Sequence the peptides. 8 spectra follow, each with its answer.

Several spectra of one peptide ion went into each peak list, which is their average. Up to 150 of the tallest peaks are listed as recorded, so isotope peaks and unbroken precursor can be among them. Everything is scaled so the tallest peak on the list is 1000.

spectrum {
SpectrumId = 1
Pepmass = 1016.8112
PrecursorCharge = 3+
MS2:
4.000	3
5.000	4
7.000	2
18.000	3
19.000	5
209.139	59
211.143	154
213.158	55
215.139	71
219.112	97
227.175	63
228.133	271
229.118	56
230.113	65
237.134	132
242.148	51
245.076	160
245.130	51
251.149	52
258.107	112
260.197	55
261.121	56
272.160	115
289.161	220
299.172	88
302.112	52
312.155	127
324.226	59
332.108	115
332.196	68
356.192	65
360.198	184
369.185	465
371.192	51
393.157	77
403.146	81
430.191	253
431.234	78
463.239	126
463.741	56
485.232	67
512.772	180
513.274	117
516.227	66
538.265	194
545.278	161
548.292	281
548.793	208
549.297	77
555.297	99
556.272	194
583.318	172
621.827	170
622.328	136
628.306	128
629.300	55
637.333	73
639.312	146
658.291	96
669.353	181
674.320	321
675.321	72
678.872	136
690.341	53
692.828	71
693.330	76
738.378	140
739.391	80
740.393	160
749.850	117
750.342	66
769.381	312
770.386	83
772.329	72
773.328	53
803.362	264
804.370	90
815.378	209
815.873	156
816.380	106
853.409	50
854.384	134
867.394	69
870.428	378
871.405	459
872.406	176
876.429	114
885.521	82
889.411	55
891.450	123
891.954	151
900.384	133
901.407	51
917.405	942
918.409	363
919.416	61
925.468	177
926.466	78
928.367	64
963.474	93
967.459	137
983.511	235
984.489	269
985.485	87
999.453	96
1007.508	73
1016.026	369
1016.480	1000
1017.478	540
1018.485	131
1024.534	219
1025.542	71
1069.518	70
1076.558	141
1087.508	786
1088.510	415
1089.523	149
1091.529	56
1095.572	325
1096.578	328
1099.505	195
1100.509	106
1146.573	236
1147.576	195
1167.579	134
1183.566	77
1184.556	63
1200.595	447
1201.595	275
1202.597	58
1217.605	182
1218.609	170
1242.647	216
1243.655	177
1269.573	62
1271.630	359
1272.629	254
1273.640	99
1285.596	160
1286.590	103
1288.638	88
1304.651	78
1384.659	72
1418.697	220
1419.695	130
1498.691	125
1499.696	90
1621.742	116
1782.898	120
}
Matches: {"LSNDPMNVIDWVN(deam)MFALAVNEENAAGGR": "99%"}
PTMs: deamidation on N13 | Species: Escherichia coli
Matched peaks: 289.161 is y3+, 360.198 is y4+, 431.234 is y5+, 545.278 is y6+, 674.320 is y7+, 803.362 is y8+, 917.405 is y9+, 1087.508 is y11+, 1200.595 is y12+, 1271.630 is y13+, 1418.697 is y14+, 430.191 is b4+, 658.291 is b6+, 772.329 is b7+, 871.405 is b8+, 984.489 is b9+, 1099.505 is b10+, 1285.596 is b11+, 1384.659 is b12+, 900.384 is y9-NH3+, 999.453 is y10-NH3+, 1183.566 is y12-NH3+, 967.459 is b9-NH3+, 332.196 is internal FAL, 463.239 is internal MFAL, 555.297 is internal PMNVI, 675.321 is y7+ M+1, 773.328 is b7+ M+1, 804.370 is y8+ M+1, 872.406 is b8+ M+1, 918.409 is y9+ M+1, 919.416 is y9+ M+2, 985.485 is b9+ M+1, 1088.510 is y11+ M+1, 1089.523 is y11+ M+2, 1100.509 is b10+ M+1, 1184.556 is y12-NH3+ M+1, 1201.595 is y12+ M+1, 1202.597 is y12+ M+2, 1272.629 is y13+ M+1, 1273.640 is y13+ M+2, 1286.590 is b11+ M+1, 1419.695 is y14+ M+1

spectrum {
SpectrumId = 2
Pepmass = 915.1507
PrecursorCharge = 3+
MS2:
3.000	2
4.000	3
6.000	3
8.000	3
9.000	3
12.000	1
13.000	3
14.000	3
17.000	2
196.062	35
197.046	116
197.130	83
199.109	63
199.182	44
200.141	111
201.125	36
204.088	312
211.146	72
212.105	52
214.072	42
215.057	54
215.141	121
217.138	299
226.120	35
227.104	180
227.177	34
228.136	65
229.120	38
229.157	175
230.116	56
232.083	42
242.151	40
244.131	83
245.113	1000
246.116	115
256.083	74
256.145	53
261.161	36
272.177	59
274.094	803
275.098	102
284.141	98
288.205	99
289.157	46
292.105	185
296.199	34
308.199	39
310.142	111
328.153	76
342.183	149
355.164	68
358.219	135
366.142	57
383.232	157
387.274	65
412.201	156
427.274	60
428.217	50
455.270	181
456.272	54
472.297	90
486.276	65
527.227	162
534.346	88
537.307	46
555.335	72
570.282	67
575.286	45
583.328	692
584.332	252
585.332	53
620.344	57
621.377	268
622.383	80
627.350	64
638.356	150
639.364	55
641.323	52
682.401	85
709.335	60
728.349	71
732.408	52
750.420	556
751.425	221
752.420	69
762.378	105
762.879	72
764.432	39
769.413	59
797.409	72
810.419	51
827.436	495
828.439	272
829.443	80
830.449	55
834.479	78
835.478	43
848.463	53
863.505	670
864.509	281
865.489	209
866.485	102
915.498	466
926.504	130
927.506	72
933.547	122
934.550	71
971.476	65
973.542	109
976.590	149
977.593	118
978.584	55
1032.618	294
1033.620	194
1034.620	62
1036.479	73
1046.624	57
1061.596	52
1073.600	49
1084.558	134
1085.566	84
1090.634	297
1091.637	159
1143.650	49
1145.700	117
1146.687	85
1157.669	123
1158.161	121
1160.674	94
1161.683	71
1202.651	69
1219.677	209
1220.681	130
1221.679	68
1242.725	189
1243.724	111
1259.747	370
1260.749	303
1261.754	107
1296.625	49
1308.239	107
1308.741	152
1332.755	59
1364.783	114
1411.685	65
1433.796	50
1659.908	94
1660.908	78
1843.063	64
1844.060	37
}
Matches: {"MLIPWQDLSPETLENLIESFVLR": "99%"}
PTMs: none | Species: Escherichia coli
Matched peaks: 288.205 is y2+, 387.274 is y3+, 534.346 is y4+, 621.377 is y5+, 750.420 is y6+, 863.505 is y7+, 976.590 is y8+, 1090.634 is y9+, 1219.677 is y10+, 1332.755 is y11+, 1659.908 is y14+, 358.219 is b3+, 455.270 is b4+, 769.413 is b6+, 1084.558 is b9+, 732.408 is y6-H2O+, 1073.600 is y9-NH3+, 537.307 is y9-NH3++, 1202.651 is y10-NH3+, 217.138 is a2+, 427.274 is a4+, 310.142 is internal PET-H2O, 328.153 is internal PET, 412.201 is internal PWQ, 527.227 is internal PWQD, 570.282 is internal PETLE, 456.272 is b4+ M+1, 622.383 is y5+ M+1, 751.425 is y6+ M+1, 752.420 is y6+ M+2, 864.509 is y7+ M+1, 977.593 is y8+ M+1, 978.584 is y8+ M+2, 1085.566 is b9+ M+1, 1091.637 is y9+ M+1, 1220.681 is y10+ M+1, 1221.679 is y10+ M+2, 1660.908 is y14+ M+1

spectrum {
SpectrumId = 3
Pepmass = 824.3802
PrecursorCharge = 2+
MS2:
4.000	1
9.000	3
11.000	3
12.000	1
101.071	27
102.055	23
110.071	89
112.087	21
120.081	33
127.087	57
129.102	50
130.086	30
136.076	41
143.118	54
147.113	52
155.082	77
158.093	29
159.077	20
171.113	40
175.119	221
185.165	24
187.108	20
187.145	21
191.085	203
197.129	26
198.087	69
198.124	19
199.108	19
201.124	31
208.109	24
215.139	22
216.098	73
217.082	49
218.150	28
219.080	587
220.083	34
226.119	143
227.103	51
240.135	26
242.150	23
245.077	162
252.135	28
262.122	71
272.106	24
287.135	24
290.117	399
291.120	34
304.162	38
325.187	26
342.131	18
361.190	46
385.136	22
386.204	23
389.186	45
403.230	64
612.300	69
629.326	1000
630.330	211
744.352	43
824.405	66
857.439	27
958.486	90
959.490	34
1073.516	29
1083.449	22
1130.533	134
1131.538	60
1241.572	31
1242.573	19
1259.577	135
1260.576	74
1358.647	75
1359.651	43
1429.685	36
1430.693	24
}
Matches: {"M(ox)AAVEGDTLDPEVER": "99%"}
PTMs: oxidation on M1 | Species: Escherichia coli
Matched peaks: 175.119 is y1+, 304.162 is y2+, 403.230 is y3+, 629.326 is y5+, 744.352 is y6+, 857.439 is y7+, 958.486 is y8+, 1073.516 is y9+, 1130.533 is y10+, 1259.577 is y11+, 1358.647 is y12+, 1429.685 is y13+, 219.080 is b2+, 290.117 is b3+, 389.186 is b4+, 158.093 is y1-NH3+, 287.135 is y2-NH3+, 386.204 is y3-NH3+, 612.300 is y5-NH3+, 1241.572 is y11-H2O+, 155.082 is b2-CH4SO+, 226.119 is b3-CH4SO+, 272.106 is b3-H2O+, 325.187 is b4-CH4SO+, 191.085 is a2+, 262.122 is a3+, 361.190 is a4+, 143.118 is internal AV-CO, 171.113 is internal AV, 187.145 is internal TL-CO, 197.129 is internal TL-H2O, 199.108 is internal PE-CO, 215.139 is internal TL, 217.082 is internal DT, 227.103 is internal PE, 242.150 is internal AAV, 342.131 is internal DPE, 102.055 is immonium E, 112.087 is immonium R-NH3, 220.083 is b2+ M+1, 291.120 is b3+ M+1, 630.330 is y5+ M+1, 959.490 is y8+ M+1, 1131.538 is y10+ M+1, 1242.573 is y11-H2O+ M+1, 1260.576 is y11+ M+1, 1359.651 is y12+ M+1, 1430.693 is y13+ M+1

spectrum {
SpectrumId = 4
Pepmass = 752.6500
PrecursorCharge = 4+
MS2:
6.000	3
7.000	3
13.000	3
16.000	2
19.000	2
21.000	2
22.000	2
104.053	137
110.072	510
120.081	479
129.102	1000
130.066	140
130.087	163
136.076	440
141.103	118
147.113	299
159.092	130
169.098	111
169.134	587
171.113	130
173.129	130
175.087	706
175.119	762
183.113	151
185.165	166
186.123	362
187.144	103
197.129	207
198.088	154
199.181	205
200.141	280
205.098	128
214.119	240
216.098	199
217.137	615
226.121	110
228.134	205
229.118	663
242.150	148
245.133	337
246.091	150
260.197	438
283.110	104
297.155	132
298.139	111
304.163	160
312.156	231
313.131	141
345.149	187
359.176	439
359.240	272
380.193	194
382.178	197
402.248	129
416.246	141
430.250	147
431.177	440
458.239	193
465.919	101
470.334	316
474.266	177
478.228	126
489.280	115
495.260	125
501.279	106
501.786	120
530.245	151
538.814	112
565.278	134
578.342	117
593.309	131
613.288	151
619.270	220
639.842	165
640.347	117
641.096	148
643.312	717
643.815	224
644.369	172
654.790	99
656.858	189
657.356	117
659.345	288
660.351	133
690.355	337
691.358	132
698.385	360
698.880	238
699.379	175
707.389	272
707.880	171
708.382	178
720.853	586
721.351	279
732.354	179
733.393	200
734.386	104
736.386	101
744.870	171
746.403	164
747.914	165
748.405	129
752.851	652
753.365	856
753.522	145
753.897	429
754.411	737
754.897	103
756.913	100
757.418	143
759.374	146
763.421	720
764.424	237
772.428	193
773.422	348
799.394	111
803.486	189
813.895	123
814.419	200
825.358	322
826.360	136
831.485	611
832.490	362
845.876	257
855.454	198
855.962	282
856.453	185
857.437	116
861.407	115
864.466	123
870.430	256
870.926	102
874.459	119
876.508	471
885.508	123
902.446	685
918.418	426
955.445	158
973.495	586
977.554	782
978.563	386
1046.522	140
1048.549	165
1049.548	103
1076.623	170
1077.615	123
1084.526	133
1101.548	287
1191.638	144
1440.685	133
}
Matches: {"LVHRDPLPGAQQTVN(deam)TAVPPSLSAHC(cam)LK": "90%"}
PTMs: deamidation on N15 and carbamidomethylation on C26
Matched peaks: 147.113 is y1+, 260.197 is y2+, 458.239 is y8++, 831.485 is b7+, 416.246 is b7++, 656.858 is b12++, 707.389 is b13++, 756.913 is b14++, 814.419 is b15++, 698.385 is b20+++, 129.102 is y1-H2O+, 130.087 is y1-NH3+, 1191.638 is y11-NH3+, 747.914 is b14-H2O++, 855.962 is b16-H2O++, 185.165 is a2+, 803.486 is a7+, 110.072 is immonium H, 657.356 is b12++ M+1, 707.880 is b13++ M+1, 708.382 is b13++ M+2, 748.405 is b14-H2O++ M+1, 757.418 is b14++ M+1, 832.490 is b7+ M+1, 856.453 is b16-H2O++ M+1

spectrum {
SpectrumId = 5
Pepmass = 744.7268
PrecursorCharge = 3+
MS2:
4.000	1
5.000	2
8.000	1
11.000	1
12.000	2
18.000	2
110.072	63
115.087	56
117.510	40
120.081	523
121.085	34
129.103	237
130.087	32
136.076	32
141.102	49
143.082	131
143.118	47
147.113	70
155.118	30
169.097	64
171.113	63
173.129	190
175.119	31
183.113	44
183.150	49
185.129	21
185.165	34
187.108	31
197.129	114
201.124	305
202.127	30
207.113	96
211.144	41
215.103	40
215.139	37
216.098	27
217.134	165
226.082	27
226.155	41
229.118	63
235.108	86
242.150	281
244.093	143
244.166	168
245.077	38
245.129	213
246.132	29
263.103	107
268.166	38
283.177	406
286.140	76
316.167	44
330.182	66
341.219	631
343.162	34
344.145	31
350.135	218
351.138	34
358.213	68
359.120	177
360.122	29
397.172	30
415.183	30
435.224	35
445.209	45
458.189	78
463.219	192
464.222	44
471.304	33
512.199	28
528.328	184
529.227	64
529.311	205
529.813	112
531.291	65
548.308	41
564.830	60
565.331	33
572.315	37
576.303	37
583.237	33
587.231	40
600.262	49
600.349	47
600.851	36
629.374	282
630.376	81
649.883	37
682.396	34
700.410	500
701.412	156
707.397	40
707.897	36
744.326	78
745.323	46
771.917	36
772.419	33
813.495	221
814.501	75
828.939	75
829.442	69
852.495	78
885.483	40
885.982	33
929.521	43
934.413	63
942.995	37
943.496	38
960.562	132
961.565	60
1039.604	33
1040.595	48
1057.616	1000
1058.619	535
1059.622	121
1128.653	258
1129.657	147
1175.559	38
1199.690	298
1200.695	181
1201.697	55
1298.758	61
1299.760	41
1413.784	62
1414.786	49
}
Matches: {"LSFDINEDVAAPFIATGARPK": "99%"}
PTMs: none
Matched peaks: 147.113 is y1+, 244.166 is y2+, 471.304 is y4+, 528.328 is y5+, 629.374 is y6+, 700.410 is y7+, 813.495 is y8+, 960.562 is y9+, 1057.616 is y10+, 529.311 is y10++, 1128.653 is y11+, 564.830 is y11++, 1199.690 is y12+, 600.349 is y12++, 1298.758 is y13+, 649.883 is y13++, 1413.784 is y14+, 707.397 is y14++, 771.917 is y15++, 828.939 is y16++, 885.483 is y17++, 942.995 is y18++, 201.124 is b2+, 463.219 is b4+, 576.303 is b5+, 934.413 is b8+, 1175.559 is b11+, 129.103 is y1-H2O+, 130.087 is y1-NH3+, 226.155 is y2-H2O+, 682.396 is y7-H2O+, 1039.604 is y10-H2O+, 1040.595 is y10-NH3+, 183.113 is b2-H2O+, 330.182 is b3-H2O+, 445.209 is b4-H2O+, 173.129 is a2+, 435.224 is a4+, 548.308 is a5+, 115.087 is internal AA-CO, 141.102 is internal AP-CO, 143.082 is internal AA, 143.118 is internal VA-CO, 169.097 is internal AP, 171.113 is internal VA, 185.129 is internal IA, 187.108 is internal DV-CO, 207.113 is internal SF-CO, 215.103 is internal DV, 216.098 is internal NE-CO, 217.134 is internal PF-CO, 226.082 is internal NE-H2O, 229.118 is internal DI, 235.108 is internal SF, 242.150 is internal VAA, 244.093 is internal NE, 245.077 is internal ED, 245.129 is internal PF, 263.103 is internal FD, 286.140 is internal DVA, 316.167 is internal APF, 343.162 is internal DIN, 344.145 is internal EDV, 350.135 is internal SFD, 358.213 is internal PFI, 359.120 is internal NED, 415.183 is internal EDVA, 458.189 is internal NEDV, 120.081 is immonium F, 121.085 is immonium F M+1, 202.127 is b2+ M+1, 246.132 is internal PF M+1, 351.138 is internal SFD M+1, 360.122 is internal NED M+1, 464.222 is b4+ M+1, 529.813 is y10++ M+1, 565.331 is y11++ M+1, 600.851 is y12++ M+1, 630.376 is y6+ M+1, 701.412 is y7+ M+1, 707.897 is y14++ M+1, 772.419 is y15++ M+1, 814.501 is y8+ M+1, 829.442 is y16++ M+1, 885.982 is y17++ M+1, 943.496 is y18++ M+1, 961.565 is y9+ M+1, 1058.619 is y10+ M+1, 1059.622 is y10+ M+2, 1129.657 is y11+ M+1, 1200.695 is y12+ M+1, 1201.697 is y12+ M+2, 1299.760 is y13+ M+1, 1414.786 is y14+ M+1

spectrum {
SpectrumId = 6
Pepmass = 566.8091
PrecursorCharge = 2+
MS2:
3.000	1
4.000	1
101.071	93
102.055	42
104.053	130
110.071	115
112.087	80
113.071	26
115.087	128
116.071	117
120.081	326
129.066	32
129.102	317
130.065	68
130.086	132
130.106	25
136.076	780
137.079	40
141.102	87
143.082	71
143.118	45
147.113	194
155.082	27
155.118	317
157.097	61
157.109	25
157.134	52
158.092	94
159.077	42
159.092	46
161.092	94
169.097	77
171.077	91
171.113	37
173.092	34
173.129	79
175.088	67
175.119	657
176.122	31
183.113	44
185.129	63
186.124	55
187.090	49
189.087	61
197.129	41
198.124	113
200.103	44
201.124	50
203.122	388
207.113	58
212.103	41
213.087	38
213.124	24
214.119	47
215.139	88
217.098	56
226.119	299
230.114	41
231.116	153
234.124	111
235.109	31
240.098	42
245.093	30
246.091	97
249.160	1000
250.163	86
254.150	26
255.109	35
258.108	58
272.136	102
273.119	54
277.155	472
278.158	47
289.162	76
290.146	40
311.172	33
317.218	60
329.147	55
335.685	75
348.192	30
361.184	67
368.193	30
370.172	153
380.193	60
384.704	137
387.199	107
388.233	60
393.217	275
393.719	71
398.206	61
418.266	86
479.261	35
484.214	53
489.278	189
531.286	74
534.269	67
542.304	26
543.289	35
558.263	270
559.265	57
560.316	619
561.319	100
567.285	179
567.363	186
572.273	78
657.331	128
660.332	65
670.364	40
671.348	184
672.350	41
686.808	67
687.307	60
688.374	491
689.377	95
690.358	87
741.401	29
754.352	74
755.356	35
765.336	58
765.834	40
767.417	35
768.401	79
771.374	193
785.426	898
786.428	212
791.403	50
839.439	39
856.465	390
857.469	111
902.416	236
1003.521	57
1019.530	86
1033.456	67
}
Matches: {"LYAPQATVNR": "99%"}
PTMs: none | Species: Escherichia coli
Matched peaks: 175.119 is y1+, 289.162 is y2+, 388.233 is y3+, 489.278 is y4+, 560.316 is y5+, 688.374 is y6+, 785.426 is y7+, 393.217 is y7++, 856.465 is y8+, 1019.530 is y9+, 277.155 is b2+, 348.192 is b3+, 157.109 is y1-H2O+, 158.092 is y1-NH3+, 272.136 is y2-NH3+, 542.304 is y5-H2O+, 543.289 is y5-NH3+, 670.364 is y6-H2O+, 671.348 is y6-NH3+, 335.685 is y6-H2O++, 767.417 is y7-H2O+, 768.401 is y7-NH3+, 384.704 is y7-NH3++, 839.439 is y8-NH3+, 249.160 is a2+, 141.102 is internal AP-CO, 155.082 is internal AT-H2O, 169.097 is internal AP, 173.092 is internal AT, 173.129 is internal TV-CO, 183.113 is internal TV-H2O, 186.124 is internal VN-CO, 198.124 is internal PQ-CO, 200.103 is internal QA, 201.124 is internal TV, 207.113 is internal YA-CO, 214.119 is internal VN, 226.119 is internal PQ, 235.109 is internal YA, 368.193 is internal APQA, 398.206 is internal PQAT, 101.071 is immonium Q, 112.087 is immonium R-NH3, 136.076 is immonium Y, 137.079 is immonium Y M+1, 176.122 is y1+ M+1, 250.163 is a2+ M+1, 278.158 is b2+ M+1, 393.719 is y7++ M+1, 561.319 is y5+ M+1, 672.350 is y6-NH3+ M+1, 689.377 is y6+ M+1, 786.428 is y7+ M+1, 857.469 is y8+ M+1

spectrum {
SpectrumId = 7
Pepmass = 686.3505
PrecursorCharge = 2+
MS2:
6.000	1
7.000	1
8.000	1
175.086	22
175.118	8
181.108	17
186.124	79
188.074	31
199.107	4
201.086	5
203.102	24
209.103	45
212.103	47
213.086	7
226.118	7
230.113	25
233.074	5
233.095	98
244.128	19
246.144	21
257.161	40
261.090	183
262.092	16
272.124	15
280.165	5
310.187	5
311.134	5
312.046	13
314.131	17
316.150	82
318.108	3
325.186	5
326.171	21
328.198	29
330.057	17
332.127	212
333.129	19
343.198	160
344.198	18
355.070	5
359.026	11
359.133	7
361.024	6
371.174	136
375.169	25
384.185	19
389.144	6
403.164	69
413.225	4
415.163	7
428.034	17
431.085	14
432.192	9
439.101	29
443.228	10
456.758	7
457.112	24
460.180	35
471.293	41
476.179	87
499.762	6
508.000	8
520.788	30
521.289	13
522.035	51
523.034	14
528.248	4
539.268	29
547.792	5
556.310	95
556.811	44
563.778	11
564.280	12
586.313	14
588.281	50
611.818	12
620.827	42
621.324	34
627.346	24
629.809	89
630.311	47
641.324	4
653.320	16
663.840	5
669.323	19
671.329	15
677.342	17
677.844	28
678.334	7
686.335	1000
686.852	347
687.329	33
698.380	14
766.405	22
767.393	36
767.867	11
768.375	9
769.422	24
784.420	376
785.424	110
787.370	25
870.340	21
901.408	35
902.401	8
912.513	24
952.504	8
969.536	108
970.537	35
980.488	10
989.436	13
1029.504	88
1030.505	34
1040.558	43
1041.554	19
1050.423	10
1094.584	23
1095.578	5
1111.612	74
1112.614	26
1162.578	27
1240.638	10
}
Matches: {"MEAAGKPTDKPNL": "99%"}
PTMs: none
Matched peaks: 246.144 is y2+, 343.198 is y3+, 471.293 is y4+, 586.313 is y5+, 784.420 is y7+, 912.513 is y8+, 456.758 is y8++, 969.536 is y9+, 520.788 is y10++, 1111.612 is y11+, 556.310 is y11++, 261.090 is b2+, 332.127 is b3+, 403.164 is b4+, 460.180 is b5+, 588.281 is b6+, 901.408 is b9+, 1029.504 is b10+, 563.778 is b11++, 325.186 is y3-H2O+, 326.171 is y3-NH3+, 766.405 is y7-H2O+, 767.393 is y7-NH3+, 952.504 is y9-NH3+, 1094.584 is y11-NH3+, 547.792 is y11-NH3++, 233.095 is a2+, 375.169 is a4+, 432.192 is a5+, 677.342 is parent-H2O++, 677.844 is parent-NH3++, 186.124 is internal GK, 199.107 is internal PT, 201.086 is internal EA, 212.103 is internal PN, 244.128 is internal DK, 257.161 is internal AGK, 272.124 is internal EAA, 314.131 is internal PTD, 328.198 is internal AAGK, 653.320 is internal PTDKPN, 262.092 is b2+ M+1, 333.129 is b3+ M+1, 344.198 is y3+ M+1, 521.289 is y10++ M+1, 556.811 is y11++ M+1, 564.280 is b11++ M+1, 678.334 is parent-NH3++ M+1, 785.424 is y7+ M+1, 902.401 is b9+ M+1, 970.537 is y9+ M+1, 1030.505 is b10+ M+1, 1095.578 is y11-NH3+ M+1, 1112.614 is y11+ M+1

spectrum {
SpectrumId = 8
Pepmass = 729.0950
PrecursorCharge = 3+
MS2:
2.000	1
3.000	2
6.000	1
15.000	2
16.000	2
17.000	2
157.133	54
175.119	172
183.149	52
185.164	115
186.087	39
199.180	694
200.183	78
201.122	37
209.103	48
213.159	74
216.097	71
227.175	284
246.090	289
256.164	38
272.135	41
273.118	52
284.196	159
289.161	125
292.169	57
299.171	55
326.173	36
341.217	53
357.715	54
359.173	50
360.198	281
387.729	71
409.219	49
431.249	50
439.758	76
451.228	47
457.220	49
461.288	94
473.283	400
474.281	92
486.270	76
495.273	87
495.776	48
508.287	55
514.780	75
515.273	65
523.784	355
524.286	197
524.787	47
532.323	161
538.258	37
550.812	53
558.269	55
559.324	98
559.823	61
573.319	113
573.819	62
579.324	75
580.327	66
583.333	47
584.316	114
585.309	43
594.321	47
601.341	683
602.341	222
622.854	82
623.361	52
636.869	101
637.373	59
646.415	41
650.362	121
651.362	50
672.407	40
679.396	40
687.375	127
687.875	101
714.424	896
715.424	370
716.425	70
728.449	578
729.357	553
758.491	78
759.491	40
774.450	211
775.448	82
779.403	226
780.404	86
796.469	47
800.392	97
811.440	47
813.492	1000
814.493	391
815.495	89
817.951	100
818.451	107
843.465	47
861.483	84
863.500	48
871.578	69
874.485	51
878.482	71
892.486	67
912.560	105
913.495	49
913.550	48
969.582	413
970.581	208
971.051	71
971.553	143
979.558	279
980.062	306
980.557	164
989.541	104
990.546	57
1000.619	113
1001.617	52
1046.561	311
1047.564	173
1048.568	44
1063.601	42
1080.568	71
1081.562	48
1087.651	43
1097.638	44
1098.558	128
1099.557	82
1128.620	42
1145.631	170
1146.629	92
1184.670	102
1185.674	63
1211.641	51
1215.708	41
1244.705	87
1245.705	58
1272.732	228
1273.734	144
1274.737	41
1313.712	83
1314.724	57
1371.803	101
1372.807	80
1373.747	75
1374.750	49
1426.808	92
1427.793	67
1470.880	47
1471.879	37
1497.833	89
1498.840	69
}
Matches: {"LLPLIHALESQ(deam)GVVIQLANR": "99%"}
PTMs: deamidation on Q11 | Species: Escherichia coli
Matched peaks: 175.119 is y1+, 289.161 is y2+, 360.198 is y3+, 473.283 is y4+, 601.341 is y5+, 714.424 is y6+, 357.715 is y6++, 813.492 is y7+, 912.560 is y8+, 969.582 is y9+, 1427.793 is y13+, 227.175 is b2+, 758.491 is b7+, 871.578 is b8+, 1000.619 is b9+, 1087.651 is b10+, 913.550 is b17++, 272.135 is y2-NH3+, 584.316 is y5-NH3+, 796.469 is y7-NH3+, 971.051 is y18-H2O++, 199.180 is a2+, 185.164 is internal VI-CO, 186.087 is internal AN, 209.103 is internal HA, 213.159 is internal VI, 256.164 is internal GVV, 299.171 is internal LAN, 341.217 is internal VIQ, 451.228 is internal HALE, 461.288 is internal PLIH, 532.323 is internal PLIHA, 200.183 is a2+ M+1, 474.281 is y4+ M+1, 585.309 is y5-NH3+ M+1, 602.341 is y5+ M+1, 715.424 is y6+ M+1, 716.425 is y6+ M+2, 759.491 is b7+ M+1, 814.493 is y7+ M+1, 815.495 is y7+ M+2, 970.581 is y9+ M+1, 971.553 is y18-H2O++ M+1, 1001.617 is b9+ M+1

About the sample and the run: This one is from Escherichia coli. Peptides were fragmented with HCD.